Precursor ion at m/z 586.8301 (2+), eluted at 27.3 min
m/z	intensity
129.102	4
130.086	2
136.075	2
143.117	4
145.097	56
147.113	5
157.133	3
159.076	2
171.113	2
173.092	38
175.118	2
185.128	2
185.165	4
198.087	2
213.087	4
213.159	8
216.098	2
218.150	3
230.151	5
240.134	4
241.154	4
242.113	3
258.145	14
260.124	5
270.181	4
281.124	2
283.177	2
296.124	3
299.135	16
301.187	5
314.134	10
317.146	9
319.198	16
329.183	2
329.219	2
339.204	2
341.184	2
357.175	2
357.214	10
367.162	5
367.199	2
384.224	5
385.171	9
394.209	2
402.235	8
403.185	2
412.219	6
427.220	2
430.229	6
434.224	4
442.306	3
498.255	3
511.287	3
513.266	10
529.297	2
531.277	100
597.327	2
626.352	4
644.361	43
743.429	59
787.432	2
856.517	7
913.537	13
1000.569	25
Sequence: TASGIVLPDTAK
Assignment confidence: high
Theoretical neutral mass: 1171.6449 Da | Share of listed intensity explained: 91% | Order taken from the database: T1-A2
Annotation:
129.102 → y1-H2O
130.086 → y1-NH3
143.117 → internal-GI-CO
145.097 → a2
147.113 → y1
159.076 → internal-AS
171.113 → internal-GI
173.092 → b2
185.165 → internal-IV-CO
198.087 → internal-ASG-H2O
213.087 → internal-PD
213.159 → internal-IV
216.098 → internal-ASG
218.150 → y2
240.134 → internal-SGI-H2O
242.113 → b3-H2O
258.145 → internal-SGI
260.124 → b3
270.181 → internal-GIV
296.124 → internal-PDT-H2O
299.135 → b4-H2O
301.187 → y3-H2O
314.134 → internal-PDT
317.146 → b4
319.198 → y3
329.183 → internal-ASGI
357.214 → internal-SGIV
385.171 → internal-PDTA
402.235 → a5
412.219 → b5-H2O
427.220 → internal-LPDT
430.229 → b5
434.224 → y4
511.287 → b6-H2O
513.266 → y5-H2O
529.297 → b6
531.277 → y5
626.352 → y6-H2O
644.361 → y6
743.429 → y7
856.517 → y8
913.537 → y9
1000.569 → y10

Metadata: Peptides were generated by digestion with trypsin. Acquisition details: instrument Q Exactive HF, fragmentation HCD.